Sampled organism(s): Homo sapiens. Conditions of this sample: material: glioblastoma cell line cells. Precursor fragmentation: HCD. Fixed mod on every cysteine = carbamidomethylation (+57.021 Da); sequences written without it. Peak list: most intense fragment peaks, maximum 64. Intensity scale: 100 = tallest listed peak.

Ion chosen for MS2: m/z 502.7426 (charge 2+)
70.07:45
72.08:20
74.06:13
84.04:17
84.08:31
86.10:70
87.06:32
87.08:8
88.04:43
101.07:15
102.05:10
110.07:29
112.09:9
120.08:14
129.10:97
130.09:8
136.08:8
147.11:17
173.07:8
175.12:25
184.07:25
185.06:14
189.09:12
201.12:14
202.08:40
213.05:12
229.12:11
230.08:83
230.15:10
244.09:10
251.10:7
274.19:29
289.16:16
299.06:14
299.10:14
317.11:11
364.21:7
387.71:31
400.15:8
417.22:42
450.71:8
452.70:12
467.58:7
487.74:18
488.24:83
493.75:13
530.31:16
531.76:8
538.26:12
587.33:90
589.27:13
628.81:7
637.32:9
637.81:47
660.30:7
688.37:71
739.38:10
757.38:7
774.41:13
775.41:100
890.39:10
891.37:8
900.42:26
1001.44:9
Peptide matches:
1) NDSTGIQNR (confidence 99%)
Molecular formula: C38H65N15O17
Calculated mass: 1003.4683 Da
Observed mass: 1003.471 Da
Order taken from the database: N1-D2
Peak assignments: 74.06 Imm-T; 84.04 Imm-Q-NH3; 86.10 Imm-L/I; 87.06 a1; 88.04 Imm-D; 101.07 Imm-Q; 112.09 Imm-R-NH3; 175.12 y1; 189.09 internal-ST; 202.08 a2; 213.05 b2-NH3; 230.08 b2; 289.16 y2; 299.10 b3-H2O; 317.11 b3; 400.15 b4-H2O; 417.22 y3; 530.31 y4; 587.33 y5; 688.37 y6; 775.41 y7